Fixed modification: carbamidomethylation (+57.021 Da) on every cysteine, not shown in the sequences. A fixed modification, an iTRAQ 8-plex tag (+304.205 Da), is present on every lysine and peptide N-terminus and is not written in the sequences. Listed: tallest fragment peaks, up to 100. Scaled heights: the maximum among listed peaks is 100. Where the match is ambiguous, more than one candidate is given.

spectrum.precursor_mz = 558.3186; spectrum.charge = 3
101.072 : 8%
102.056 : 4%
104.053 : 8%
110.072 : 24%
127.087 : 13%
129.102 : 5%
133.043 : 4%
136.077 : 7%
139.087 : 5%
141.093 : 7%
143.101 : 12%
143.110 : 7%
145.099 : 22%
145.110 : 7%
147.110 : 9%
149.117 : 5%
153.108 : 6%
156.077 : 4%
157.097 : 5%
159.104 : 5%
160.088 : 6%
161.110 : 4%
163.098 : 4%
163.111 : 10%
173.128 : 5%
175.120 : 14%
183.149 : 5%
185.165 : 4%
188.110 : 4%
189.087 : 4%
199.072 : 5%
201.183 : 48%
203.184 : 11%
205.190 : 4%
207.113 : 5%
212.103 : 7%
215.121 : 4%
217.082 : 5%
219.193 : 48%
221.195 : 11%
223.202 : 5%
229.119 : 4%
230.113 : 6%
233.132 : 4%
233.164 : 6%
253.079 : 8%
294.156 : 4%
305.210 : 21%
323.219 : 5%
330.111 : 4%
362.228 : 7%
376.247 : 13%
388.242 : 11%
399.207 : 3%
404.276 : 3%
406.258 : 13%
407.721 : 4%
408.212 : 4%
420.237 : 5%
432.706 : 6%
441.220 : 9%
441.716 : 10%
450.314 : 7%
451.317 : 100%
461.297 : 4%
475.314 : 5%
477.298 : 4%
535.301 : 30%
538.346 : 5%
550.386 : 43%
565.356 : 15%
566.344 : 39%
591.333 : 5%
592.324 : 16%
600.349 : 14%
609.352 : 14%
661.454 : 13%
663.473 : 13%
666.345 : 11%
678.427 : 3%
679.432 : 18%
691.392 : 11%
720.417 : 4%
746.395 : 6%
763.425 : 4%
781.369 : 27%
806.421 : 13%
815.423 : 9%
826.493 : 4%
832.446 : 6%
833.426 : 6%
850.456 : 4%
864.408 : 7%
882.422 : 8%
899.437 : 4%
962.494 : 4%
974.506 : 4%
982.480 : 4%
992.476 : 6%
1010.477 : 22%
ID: TEMDTQLVK
Chance of being right: 0.99
Other possibilities: none
Modifications: only the fixed ones
Mass error: +0.8 ppm
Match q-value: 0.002
Protein: T-complex protein 1 subunit zeta (C7M84_002812, A0A423TPV2)
Residues: 435-443
Organism: Penaeus vannamei
Observed mass: 1671.934 Da
Order taken from the database: none
Assignments:
m/z 451.317: y1
m/z 550.386: y2
m/z 663.473: y3
m/z 406.258: b1
m/z 535.301: b2
m/z 666.345: b3
m/z 781.369: b4
m/z 882.422: b5
m/z 1010.477: b6
m/z 864.408: b5-H2O
m/z 992.476: b6-H2O
m/z 982.480: a6
m/z 101.072: immonium Q
m/z 102.056: immonium E
m/z 104.053: immonium M
m/z 305.210: whole tag

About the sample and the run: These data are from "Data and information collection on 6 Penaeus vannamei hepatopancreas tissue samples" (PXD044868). The sample under study is from Penaeus vannamei. Recorded for this sample: material: hepatopancreas; treatment: white spot syndrome virus infection; time: 12 h post infection. Digested with trypsin. Recorded on Q Exactive HF.